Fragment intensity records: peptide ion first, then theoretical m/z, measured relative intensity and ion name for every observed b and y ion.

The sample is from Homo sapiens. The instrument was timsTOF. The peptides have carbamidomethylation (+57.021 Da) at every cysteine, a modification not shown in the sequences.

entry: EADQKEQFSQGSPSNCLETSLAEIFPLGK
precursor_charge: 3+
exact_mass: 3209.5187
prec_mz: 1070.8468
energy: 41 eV
      m/z Intensity     label
-----------------------------
   414.27        74        y4
   561.34        84        y5
   624.78        84     b11++
   674.42        48        y6
   701.31         8        b6
   789.42        29     y14++
   803.47        84        y7
   817.36        59     b15++
   829.37        51        b7
   874.50        31        y8
   897.37        62     b16++
   938.48        38     y17++
   953.92        83     b17++
   976.44        56        b8
   987.59        48        y9
  1010.51        72     y19++
  1018.44        19     b18++
  1068.96        45     b19++
  1074.54       100     y20++
  1074.62        38       y10
  1169.02        84     b21++
  1175.67         8       y11
  1191.53        46       b10
  1191.59        72     y22++
  1304.71        16       y12
  1325.60        77     b24++
  1335.58        34       b12
  1519.67        22       b14
//

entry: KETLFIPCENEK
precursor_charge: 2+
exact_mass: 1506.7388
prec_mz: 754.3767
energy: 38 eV
      m/z Intensity     label
-----------------------------
   390.20        54        y3
   472.28       100        b4
   519.24        36        y4
   619.34        29        b5
   732.43        42        b6
   776.32        42        y6
   989.51        44        b8
  1036.48        61        y8
//

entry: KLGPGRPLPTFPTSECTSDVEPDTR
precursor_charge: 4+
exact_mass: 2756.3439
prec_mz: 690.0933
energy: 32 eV
      m/z Intensity     label
-----------------------------
   276.17        31        y2
   410.26        56      b8++
   488.25       100        y4
   582.85        34     b11++
   590.25        50     y10++
   617.29        65        y5
   681.90        17     b13++
   716.36        20        y6
   725.41        50     b14++
   789.94        75     b15++
   819.52        45        b8
   831.38        24        y7
   869.95        27     b16++
   918.42        44        y8
   920.47        39     b17++
  1019.46        31        y9
  1021.50        26     b19++
  1071.04        41     b20++
  1164.69        19       b11
  1179.49        20       y10
//

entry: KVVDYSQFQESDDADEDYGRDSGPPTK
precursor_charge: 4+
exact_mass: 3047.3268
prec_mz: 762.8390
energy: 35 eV
      m/z Intensity     label
-----------------------------
   548.28        74      b9++
   586.32        80        y6
   605.33        20        b5
   612.80        70     b10++
   661.30        73     y12++
   692.36        52        b6
   718.82        48     y13++
   754.34        49     y14++
   771.34        54     b13++
   811.85        77     y15++
   820.42        34        b7
   869.36        53     y16++
   912.88       100     y17++
   967.49        29        b8
   977.40        55     y18++
  1041.43        92     y19++
  1095.55        97        b9
//

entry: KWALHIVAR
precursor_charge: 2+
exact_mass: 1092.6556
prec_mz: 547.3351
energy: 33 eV
      m/z Intensity     label
-----------------------------
   345.22        91        y3
   386.22        26        b3
   458.31        46        y4
   595.37       100        y5
   708.45        78        y6
   749.45        64        b6
   779.49        67        y7
   965.57        36        y8
//

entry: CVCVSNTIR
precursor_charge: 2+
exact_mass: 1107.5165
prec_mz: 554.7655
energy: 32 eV
      m/z Intensity     label
-----------------------------
   389.25        39        y3
   420.14        39        b3
   503.29        13        y4
   590.33        28        y5
   689.39        47        y6
   849.42       100        y7
   948.49        23        y8
//

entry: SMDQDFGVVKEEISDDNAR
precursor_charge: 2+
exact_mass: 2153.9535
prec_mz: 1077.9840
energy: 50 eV
      m/z Intensity     label
-----------------------------
   219.08        77        b2
   360.20        94        y3
   475.23        75        y4
   577.19       100        b5
   677.28        57        y6
   781.28        92        b7
   880.35        16        b8
   919.41        37        y8
  1048.45        46        y9
  1275.62        15       y11
  1365.60        12       b12
  1431.71         9       y13
  1565.72        35       b14
//

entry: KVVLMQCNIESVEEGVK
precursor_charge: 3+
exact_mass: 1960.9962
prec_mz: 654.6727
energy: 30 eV
      m/z Intensity     label
-----------------------------
   327.24        16        b3
   350.21        33      b6++
   432.25        28        y4
   440.32        12        b4
   487.25        32      b8++
   495.26        45      y9++
   543.79        51      b9++
   561.29       100        y5
   571.36        38        b5
   632.30        41     y11++
   660.36        36        y6
   696.33        50     y12++
   699.42        37        b6
   747.39        88        y7
   830.41         5     b14++
   858.92         5     b15++
   859.45        25        b7
   876.43        50        y8
   973.50        28        b8
  1103.56        32       y10
//

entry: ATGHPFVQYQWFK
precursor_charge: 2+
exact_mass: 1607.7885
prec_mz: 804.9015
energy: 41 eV
      m/z Intensity     label
-----------------------------
   367.17        81        b4
   480.26        62        y3
   608.32        87        y4
   710.36        77        b7
   899.44       100        y6
  1001.48        62        b9
  1129.54        14       b10
  1242.63        49        y9
  1315.62        64       b11
//

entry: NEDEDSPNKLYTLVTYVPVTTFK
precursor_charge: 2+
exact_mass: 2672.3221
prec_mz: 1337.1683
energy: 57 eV
      m/z Intensity     label
-----------------------------
   496.28        87        y4
   690.22        47        b6
   692.40       100        y6
   787.27        72        b7
  1055.58        80        y9
  1142.50        60       b10
  1154.65        65       y10
  1267.73        28       y11
  1406.61        50       b12
//

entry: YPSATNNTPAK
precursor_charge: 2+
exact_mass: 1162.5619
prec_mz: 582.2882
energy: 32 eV
      m/z Intensity     label
-----------------------------
   315.20        77        y3
   348.16        74        b3
   416.25        68        y4
   530.29        46        y5
   644.34        26        y6
   745.38        68        y7
   748.33        69        b7
   816.42        48        y8
   849.37        68        b8
   903.45        39        y9
  1000.51        32       y10
  1017.46       100       b10
//